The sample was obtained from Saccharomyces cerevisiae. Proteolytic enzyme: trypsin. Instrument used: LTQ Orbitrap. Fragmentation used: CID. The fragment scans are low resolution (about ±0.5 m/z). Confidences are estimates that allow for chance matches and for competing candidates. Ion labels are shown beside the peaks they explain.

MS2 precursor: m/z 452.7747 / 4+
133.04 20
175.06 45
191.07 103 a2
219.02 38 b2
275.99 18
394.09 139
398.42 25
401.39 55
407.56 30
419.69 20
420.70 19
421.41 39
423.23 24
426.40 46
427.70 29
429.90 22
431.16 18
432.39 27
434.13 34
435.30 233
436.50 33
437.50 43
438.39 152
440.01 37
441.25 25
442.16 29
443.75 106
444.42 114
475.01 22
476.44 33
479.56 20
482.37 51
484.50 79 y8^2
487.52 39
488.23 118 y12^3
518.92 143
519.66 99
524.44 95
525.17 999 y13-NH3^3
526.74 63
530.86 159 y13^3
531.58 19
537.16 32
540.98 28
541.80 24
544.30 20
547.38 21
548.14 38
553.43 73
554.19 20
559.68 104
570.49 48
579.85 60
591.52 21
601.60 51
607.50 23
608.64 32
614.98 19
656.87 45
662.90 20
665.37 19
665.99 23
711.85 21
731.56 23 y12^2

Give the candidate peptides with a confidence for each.
AFQK(+4)QPHIFNNPK(+4)VK(+4) (prob. 99%)